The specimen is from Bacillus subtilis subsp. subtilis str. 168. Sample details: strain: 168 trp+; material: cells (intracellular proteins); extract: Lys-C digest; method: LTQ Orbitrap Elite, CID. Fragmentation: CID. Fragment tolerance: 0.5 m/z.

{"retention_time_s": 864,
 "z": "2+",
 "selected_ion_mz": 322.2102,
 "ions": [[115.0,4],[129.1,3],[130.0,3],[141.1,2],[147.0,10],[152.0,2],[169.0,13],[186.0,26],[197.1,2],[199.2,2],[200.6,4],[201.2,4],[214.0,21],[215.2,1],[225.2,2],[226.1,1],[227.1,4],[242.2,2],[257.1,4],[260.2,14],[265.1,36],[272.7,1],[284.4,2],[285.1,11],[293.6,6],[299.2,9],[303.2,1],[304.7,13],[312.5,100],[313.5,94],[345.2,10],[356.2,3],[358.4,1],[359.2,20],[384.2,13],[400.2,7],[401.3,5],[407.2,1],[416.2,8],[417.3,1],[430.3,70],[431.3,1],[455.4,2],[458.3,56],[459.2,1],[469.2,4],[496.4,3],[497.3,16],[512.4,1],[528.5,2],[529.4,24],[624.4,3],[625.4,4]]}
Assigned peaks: y1+ +K = 147.0; y2+ +I = 260.2; y3+ +V = 359.2; y4+ +A = 430.3; y5+ +V = 529.4; y5++ = 265.1; b2+ +GG = 115.0; b3+ +V = 214.0; b4+ +A = 285.1; b5+ +V = 384.2; b6+ +I = 497.3; y1-H2O+ = 129.1; a3+ = 186.0; a5+ = 356.2; y4+ iso1 = 431.3
Potential peptides:
* GGVAVIK | high, 99%
Mods: none | Theoretical neutral mass: 642.4065 Da | Error: -1.0 ppm | Bond coverage: 5 of 6 | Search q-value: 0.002 | Protein: Chaperonin GroEL (groEL, P28598) | Protein positions: 372-378 | Species: Bacillus subtilis | Observed mass: 642.406 Da | Cleavage: one end was not made by the enzyme